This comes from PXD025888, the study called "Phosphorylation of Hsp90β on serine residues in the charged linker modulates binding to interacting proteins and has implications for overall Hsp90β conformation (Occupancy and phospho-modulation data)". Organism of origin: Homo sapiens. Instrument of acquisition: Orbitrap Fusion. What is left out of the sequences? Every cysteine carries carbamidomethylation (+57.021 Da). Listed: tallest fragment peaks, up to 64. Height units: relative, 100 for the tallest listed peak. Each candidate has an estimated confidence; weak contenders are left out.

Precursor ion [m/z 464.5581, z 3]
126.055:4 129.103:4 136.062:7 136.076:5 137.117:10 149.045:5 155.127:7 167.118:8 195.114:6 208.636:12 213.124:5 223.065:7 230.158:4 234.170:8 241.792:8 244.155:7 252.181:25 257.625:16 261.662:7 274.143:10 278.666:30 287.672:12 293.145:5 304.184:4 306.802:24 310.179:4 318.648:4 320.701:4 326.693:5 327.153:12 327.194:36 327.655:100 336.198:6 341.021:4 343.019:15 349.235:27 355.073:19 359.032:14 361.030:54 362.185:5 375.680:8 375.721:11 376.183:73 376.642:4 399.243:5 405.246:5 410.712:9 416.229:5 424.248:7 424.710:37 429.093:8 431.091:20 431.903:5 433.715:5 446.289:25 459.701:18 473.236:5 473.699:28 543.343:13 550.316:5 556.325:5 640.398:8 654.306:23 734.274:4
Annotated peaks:
m/z 327.655: b5-98^2
m/z 376.183: b6-98^2
m/z 424.710: b7-98^2
m/z 473.699: b7^2
m/z 349.235: y3
m/z 446.289: y4
m/z 252.181: y2
m/z 654.306: b5-98
m/z 257.625: b3^2
m/z 543.343: y5
m/z 208.636: b3-98^2
m/z 137.117: y1-18
m/z 167.118: b2^2
m/z 640.398: y6
m/z 234.170: y2-18
m/z 155.127: y1
m/z 244.155: b4-98^2
m/z 195.114: internal PP
m/z 431.903: precursor-98^3
m/z 473.236: b8-98^2
m/z 293.145: b4^2
m/z 734.274: b5-18
m/z 376.642: b5^2
m/z 320.701: y6^2
Peptide: R[Label:13C(6)15N(4)]R[Label:13C(6)15N(4)]T[Phospho]AS[Phospho]PPPPPK[Label:13C(6)15N(2)] (confidence 99%)
Formula: C35[13C]18H92N8[15N]10O20P2; Monoisotopic mass: 1390.6518 Da; Mass error: +0.5 ppm; Protein match: Serine/arginine repetitive matrix protein 1 (SRRM1, Q8IYB3); Measured neutral mass: 1390.652 Da; Stretches of unproven order: none